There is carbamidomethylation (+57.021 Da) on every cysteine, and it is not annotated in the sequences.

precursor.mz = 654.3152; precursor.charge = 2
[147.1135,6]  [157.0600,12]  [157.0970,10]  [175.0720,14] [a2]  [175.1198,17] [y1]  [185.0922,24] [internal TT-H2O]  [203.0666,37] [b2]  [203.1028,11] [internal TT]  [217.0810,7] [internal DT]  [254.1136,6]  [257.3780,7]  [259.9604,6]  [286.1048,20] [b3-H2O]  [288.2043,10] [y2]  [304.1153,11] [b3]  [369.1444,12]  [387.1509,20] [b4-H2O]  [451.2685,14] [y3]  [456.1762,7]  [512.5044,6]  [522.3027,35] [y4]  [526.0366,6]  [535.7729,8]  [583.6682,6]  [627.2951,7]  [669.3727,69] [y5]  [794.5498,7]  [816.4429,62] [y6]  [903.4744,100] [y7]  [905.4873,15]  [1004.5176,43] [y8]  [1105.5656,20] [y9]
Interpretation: SDTTSFFAYLR (99%)
Modified residues: none
Formula: C60H86N14O19
Error: -2.7 ppm
Intensity explained: 81%
Species: Ramazzottius varieornatus
Residues whose order the peaks leave open: S1-D2

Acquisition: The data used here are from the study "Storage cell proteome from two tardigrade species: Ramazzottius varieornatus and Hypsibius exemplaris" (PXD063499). The study covers Ramazzottius varieornatus and Hypsibius exemplaris. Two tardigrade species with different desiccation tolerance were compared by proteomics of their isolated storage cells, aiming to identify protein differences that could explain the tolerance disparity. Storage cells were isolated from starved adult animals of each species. Storage cells from 100 starved adults per replicate isolated in HBSS, filtered (35 µm), processed with iST kit (lysis, trypsin digestion); nanoLC C18 120 min gradient, Orbitrap Exploris 480 with FAIMS (CV -45/-60), DDA HCD. Recorded for this sample: material: storage cells; treatment: starved 48 h. Digest: trypsin. Acquisition details: instrument Orbitrap Exploris 480, fragmentation HCD.